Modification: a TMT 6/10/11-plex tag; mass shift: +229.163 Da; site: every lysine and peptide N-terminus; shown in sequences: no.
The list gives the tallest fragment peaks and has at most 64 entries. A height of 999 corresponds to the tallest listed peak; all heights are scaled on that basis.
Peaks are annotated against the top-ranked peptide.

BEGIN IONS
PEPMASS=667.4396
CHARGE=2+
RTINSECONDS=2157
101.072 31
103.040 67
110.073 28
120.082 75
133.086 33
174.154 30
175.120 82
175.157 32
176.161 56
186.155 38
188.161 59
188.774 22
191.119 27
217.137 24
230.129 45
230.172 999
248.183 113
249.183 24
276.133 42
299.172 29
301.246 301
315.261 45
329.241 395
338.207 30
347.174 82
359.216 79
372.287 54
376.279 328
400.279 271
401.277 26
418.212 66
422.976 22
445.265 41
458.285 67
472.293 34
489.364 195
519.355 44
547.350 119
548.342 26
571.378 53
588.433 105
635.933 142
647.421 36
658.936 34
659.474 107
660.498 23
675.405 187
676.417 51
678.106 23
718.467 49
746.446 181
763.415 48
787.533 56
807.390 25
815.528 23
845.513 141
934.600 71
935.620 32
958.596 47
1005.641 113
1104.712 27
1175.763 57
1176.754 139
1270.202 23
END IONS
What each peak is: {"376.279": "y1", "489.364": "y2", "588.433": "y3", "659.474": "y4", "787.533": "y5", "934.600": "y6", "1005.641": "y7", "329.241": "b1", "400.279": "b2", "547.350": "b3", "675.405": "b4", "746.446": "b5", "845.513": "b6", "958.596": "b7", "301.246": "a1", "372.287": "a2", "519.355": "a3", "299.172": "QAV internal", "347.174": "AFQ internal", "418.212": "AFQA internal", "101.072": "immonium Q", "120.082": "immonium F", "230.172": "whole tag"}
Possible sequences:
1) VAFQAVIK 99%
Modified residues: only the fixed ones | Molecular formula: C58[13C]8H110N12[15N]2O14 | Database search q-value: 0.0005 | Observed mass: 1332.865 Da | Residues the ladder does not order: none

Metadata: The enzyme used for digestion was trypsin. Precursors were fragmented using HCD.